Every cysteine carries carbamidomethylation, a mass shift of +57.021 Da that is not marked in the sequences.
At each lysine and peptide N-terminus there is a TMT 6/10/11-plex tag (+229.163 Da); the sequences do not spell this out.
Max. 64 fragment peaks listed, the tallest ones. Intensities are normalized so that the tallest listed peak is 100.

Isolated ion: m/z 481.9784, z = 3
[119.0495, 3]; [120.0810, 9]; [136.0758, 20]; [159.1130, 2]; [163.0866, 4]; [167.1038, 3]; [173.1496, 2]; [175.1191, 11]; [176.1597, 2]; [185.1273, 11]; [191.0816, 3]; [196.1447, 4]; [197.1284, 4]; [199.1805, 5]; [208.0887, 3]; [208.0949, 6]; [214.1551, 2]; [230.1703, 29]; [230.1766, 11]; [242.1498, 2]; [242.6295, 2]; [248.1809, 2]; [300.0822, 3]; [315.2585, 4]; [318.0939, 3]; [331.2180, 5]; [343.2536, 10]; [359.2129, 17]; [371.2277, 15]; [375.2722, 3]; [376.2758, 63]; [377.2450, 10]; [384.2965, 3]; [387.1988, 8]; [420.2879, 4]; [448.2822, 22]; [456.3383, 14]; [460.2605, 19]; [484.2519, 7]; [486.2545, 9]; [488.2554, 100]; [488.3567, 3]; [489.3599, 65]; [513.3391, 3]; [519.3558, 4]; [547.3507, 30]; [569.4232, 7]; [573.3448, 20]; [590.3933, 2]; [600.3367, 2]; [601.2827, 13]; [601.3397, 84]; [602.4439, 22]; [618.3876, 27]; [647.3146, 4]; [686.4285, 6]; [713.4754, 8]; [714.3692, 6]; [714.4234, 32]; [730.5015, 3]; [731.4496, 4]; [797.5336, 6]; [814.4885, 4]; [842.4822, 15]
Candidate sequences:
  EEILQILK 75%
  EELLQLIK 25%
Leucine and isoleucine cannot be told apart here.
Measured neutral mass: 1442.913 Da
Peaks accounted for under the best match:
[119.0495, 3] [?]; [120.0810, 9] [?]; [136.0758, 20] [?]; [159.1130, 2] [?]; [163.0866, 4] [?]; [167.1038, 3] [?]; [173.1496, 2] [?]; [175.1191, 11] [?]; [176.1597, 2] [?]; [185.1273, 11] [?]; [191.0816, 3] [?]; [196.1447, 4] [?]; [197.1284, 4] [?]; [199.1805, 5] [?]; [208.0887, 3] [?]; [208.0949, 6] [?]; [214.1551, 2] [internal-LQ-CO]; [230.1703, 29] [cleaved tag]; [230.1766, 11] [?]; [242.1498, 2] [internal-LQ]; [242.6295, 2] [?]; [248.1809, 2] [?]; [300.0822, 3] [?]; [315.2585, 4] [?]; [318.0939, 3] [?]; [331.2180, 5] [a1]; [343.2536, 10] [?]; [359.2129, 17] [b1]; [371.2277, 15] [?]; [375.2722, 3] [?]; [376.2758, 63] [y1]; [377.2450, 10] [?]; [384.2965, 3] [?]; [387.1988, 8] [?]; [420.2879, 4] [?]; [448.2822, 22] [?]; [456.3383, 14] [?]; [460.2605, 19] [a2]; [484.2519, 7] [?]; [486.2545, 9] [?]; [488.2554, 100] [b2]; [488.3567, 3] [?]; [489.3599, 65] [y2]; [513.3391, 3] [?]; [519.3558, 4] [?]; [547.3507, 30] [?]; [569.4232, 7] [?]; [573.3448, 20] [a3]; [590.3933, 2] [?]; [600.3367, 2] [?]; [601.2827, 13] [?]; [601.3397, 84] [b3]; [602.4439, 22] [y3]; [618.3876, 27] [?]; [647.3146, 4] [?]; [686.4285, 6] [a4]; [713.4754, 8] [y4-NH3]; [714.3692, 6] [?]; [714.4234, 32] [b4]; [730.5015, 3] [y4]; [731.4496, 4] [?]; [797.5336, 6] [?]; [814.4885, 4] [a5]; [842.4822, 15] [b5]

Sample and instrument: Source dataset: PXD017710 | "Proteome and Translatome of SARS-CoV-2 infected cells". The sample is from Homo sapiens. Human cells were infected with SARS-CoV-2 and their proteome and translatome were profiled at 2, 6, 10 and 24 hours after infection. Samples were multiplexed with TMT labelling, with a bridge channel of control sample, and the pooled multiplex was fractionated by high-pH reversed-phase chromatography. The sample: run type: fraction series; material: cells; fraction: 5. Peptides were produced with trypsin as the protease. The peptide ions were fragmented by HCD; the mass spectrometer was Q Exactive HF.